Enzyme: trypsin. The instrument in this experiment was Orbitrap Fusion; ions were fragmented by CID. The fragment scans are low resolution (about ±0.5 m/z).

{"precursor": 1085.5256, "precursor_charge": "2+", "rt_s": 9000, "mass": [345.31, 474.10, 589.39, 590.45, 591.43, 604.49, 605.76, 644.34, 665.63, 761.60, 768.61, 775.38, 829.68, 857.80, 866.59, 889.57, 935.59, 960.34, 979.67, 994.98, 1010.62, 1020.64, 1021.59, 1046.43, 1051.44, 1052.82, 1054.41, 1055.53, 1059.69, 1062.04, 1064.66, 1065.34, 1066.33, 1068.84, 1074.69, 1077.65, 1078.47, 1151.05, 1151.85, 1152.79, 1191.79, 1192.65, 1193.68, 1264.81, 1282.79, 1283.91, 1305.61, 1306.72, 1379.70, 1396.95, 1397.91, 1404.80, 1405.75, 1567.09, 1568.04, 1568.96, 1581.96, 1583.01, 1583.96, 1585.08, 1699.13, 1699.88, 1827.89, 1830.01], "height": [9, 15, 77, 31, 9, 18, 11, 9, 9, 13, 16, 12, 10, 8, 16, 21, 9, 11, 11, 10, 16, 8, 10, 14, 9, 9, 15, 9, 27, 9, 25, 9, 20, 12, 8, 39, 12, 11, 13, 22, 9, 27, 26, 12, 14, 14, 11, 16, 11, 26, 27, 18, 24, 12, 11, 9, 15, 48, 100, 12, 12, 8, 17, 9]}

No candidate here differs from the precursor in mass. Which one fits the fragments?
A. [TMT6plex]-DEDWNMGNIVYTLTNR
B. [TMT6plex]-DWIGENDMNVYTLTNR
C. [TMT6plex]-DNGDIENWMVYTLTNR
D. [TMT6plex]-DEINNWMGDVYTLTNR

Final answer: A, [TMT6plex]-DEDWNMGNIVYTLTNR.

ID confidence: confident, 99%
Peak identities: 589.39: b3, 1077.65: b7, 590.45: b3+i, 889.57: b5, 604.49: y5, 866.59: y7, 1581.96: y13, 775.38: b4, 1264.81: y11-NH3, 1078.47: b7+i, 979.67: y8, 345.31: b1, 1020.64: b6